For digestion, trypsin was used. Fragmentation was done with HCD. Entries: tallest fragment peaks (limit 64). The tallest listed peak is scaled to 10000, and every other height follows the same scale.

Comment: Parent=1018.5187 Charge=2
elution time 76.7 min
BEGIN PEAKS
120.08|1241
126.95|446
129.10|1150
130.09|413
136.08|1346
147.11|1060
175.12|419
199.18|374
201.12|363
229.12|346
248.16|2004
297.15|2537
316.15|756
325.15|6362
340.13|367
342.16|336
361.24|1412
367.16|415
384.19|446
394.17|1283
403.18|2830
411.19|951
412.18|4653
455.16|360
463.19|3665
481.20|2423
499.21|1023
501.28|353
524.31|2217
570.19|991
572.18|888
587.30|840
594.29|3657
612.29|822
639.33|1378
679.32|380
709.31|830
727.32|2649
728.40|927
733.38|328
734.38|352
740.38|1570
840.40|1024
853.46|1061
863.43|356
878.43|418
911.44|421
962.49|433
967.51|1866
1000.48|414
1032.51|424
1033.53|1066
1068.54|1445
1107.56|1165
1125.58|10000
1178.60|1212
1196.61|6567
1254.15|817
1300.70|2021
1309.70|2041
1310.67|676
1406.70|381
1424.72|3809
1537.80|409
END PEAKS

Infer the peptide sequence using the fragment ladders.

Given a precursor m/z of 1018.5187 and a charge of 2+, the neutral mass equals 2035.023 Da.

y ladder as read from the C-terminus, with water plus a proton (19.018) as the base:
y1 147.11: +128.09 = K
y2 248.16: +101.05 = T
y3 361.24: +113.08 = L/I
y4 524.31: +163.07 = Y
y5 639.33: +115.02 = D
y6 740.38: +101.05 = T
y7 853.46: +113.08 = L/I
y8 967.51: +114.05 = N
y9 1068.54: +101.03 = T
y10 1125.58: +57.04 = G
y11 1196.61: +71.03 = A
y12 1309.70: +113.09 = L/I
y13 1424.72: +115.02 = D
y14 1537.80: +113.08 = L/I
Delta mass, final y ion to intact peptide (MH+): 498.23 = a gap that this step does not resolve

From the N-terminus, the b series, with one proton (1.007) as its origin:
b ion 325.15: +324.14 = a gap that this step does not resolve
b ion 412.18: +87.03 = S
b ion 499.21: +87.03 = S
b ion 612.29: +113.08 = L/I
b ion 727.32: +115.03 = D
b ion 840.40: +113.08 = L/I
b ion 911.44: +71.04 = A

The steps fix [324.14]SSLDLAGTNLTDYLTK, where a mass stands for residues that they leave open. L stands for leucine or isoleucine, which have the same mass.

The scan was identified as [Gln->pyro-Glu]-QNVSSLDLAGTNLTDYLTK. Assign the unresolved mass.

324.14 = [Gln->pyro-Glu]-QNV (calculated 324.143)
Whole peptide: calculated 2035.011 Da, measured 2035.023.

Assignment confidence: 90%
Annotated peaks: y1-H2O (129.10), y1-NH3 (130.09), Y immonium (136.08), y1 (147.11), internal-SL (201.12), internal-LD (229.12), y2 (248.16), a3 (297.15), internal-SLD (316.15), b3 (325.15), y3 (361.24), a4 (384.19), b4-H2O (394.17), internal-SSLD (403.18), b4 (412.18), b5-H2O (481.20), b5 (499.21), y4 (524.31), b6-H2O (594.29), b6 (612.29), y5 (639.33), b7-H2O (709.31), b7 (727.32), y6 (740.38), b8 (840.40), y7 (853.46), b9 (911.44), y8 (967.51), y9 (1068.54), y10-H2O (1107.56), y10 (1125.58), y11-H2O (1178.60), y11 (1196.61), y12 (1309.70), y13-H2O (1406.70), y13 (1424.72), y14 (1537.80)